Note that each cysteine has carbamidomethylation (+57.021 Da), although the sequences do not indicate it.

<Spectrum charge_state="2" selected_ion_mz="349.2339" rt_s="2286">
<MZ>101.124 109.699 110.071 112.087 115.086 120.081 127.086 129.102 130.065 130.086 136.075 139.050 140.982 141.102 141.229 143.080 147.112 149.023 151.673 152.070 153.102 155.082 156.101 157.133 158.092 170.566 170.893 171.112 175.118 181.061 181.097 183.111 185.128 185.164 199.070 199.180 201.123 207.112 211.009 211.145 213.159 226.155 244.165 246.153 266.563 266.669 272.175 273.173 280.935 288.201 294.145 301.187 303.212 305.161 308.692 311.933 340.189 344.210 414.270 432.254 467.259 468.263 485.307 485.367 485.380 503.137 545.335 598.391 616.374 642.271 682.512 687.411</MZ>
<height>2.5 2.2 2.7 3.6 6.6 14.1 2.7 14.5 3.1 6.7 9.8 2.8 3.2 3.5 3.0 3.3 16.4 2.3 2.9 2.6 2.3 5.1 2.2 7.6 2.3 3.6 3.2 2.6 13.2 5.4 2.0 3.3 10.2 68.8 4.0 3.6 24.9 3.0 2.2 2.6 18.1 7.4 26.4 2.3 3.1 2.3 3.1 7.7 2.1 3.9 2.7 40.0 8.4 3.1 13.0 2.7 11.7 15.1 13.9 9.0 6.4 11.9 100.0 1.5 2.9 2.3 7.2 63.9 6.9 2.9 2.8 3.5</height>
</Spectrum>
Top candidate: VLALGPK
Probability correct: 99%
Alternatives: none
Modified residues: none | Elemental formula: C33H60N8O8 | Explained intensity: 59% | Backbone bonds with an ion: 6 of 6 | Residues whose order the peaks leave open: none
Fragment matches: 485.307: y5, 185.164: a2, 598.391: y6, 301.187: y3, 244.165: y2, 213.159: b2, 147.112: y1, 129.102: y1-H2O, 414.270: y4, 185.128: internal LA, 157.133: internal LA-CO, 226.155: y2-H2O, 130.086: y1-NH3, 155.082: internal GP, 127.086: internal GP-CO, 171.112: internal LG

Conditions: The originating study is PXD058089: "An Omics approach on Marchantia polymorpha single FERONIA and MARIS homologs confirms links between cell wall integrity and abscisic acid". This sample is of Marchantia polymorpha origin. Sample details: run type: fraction series; material: thallus with rhizoids; pooled conditions: Tak-1, Tak-2, Mpfer-1, Mpmri-1; extract: strong cation exchange fractionation; fraction: SCX fraction 7. Proteins were proteolysed with trypsin. The spectra come from Q Exactive Plus, and fragmentation was by HCD.